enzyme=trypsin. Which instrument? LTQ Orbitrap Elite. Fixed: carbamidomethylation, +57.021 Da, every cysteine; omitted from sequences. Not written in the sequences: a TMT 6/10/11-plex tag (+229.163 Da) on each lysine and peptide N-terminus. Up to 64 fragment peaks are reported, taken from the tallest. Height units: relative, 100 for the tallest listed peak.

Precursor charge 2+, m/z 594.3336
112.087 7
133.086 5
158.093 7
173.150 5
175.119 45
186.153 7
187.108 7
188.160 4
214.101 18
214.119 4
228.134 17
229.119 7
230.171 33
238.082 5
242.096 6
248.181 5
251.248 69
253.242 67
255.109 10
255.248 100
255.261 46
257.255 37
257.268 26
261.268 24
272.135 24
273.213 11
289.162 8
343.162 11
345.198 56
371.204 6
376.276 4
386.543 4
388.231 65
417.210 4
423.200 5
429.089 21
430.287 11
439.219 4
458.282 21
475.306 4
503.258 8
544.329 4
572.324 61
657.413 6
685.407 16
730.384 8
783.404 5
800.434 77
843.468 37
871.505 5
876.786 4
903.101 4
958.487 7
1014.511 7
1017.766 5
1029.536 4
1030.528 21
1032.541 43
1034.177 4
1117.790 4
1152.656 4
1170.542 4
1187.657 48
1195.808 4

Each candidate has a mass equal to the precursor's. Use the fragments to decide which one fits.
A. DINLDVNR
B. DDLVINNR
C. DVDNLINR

The answer is A. Looking at matched b and y ions, we get 11 for A, 4 for B and 4 for C.

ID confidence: 99%
Fragment annotation: 175.119 is y1, 289.162 is y2, 388.231 is y3, 503.258 is y4, 730.384 is y6, 843.468 is y7, 345.198 is b1, 458.282 is b2, 572.324 is b3, 685.407 is b4, 800.434 is b5, 158.093 is y1-NH3, 272.135 is y2-NH3, 371.204 is y3-NH3, 783.404 is b5-NH3, 430.287 is a2, 544.329 is a3, 657.413 is a4, 1187.657 is precursor, 343.162 is internal NLD, 112.087 is immonium R-NH3, 230.171 is intact tag